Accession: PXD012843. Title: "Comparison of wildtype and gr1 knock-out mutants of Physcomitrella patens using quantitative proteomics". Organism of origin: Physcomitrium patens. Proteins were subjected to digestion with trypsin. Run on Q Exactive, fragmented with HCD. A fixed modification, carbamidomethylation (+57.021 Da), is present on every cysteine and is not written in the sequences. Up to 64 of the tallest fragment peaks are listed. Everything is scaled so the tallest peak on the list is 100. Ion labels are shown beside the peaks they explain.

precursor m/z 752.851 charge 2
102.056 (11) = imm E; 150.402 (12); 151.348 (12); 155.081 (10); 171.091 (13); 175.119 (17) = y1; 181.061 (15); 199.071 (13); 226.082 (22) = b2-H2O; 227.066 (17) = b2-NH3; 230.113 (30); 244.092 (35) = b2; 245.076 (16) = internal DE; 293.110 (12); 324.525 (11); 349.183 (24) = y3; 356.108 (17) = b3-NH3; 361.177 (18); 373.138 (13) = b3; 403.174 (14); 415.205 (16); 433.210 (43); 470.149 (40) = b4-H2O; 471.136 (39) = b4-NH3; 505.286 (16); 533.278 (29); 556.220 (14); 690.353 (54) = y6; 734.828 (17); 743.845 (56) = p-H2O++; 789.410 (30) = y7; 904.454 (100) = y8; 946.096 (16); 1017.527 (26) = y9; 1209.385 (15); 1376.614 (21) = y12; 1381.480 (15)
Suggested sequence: QDEDIDVNNISSR (99%)
PTMs: none
Chemical formula: C59H97N19O27
Share of listed intensity explained: 61%
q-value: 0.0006
Source protein: Probable ATP-dependent 6-phosphofructokinase (LOC112274296, A9T573)
Species: Physcomitrium patens
Neutral mass: 1503.687 Da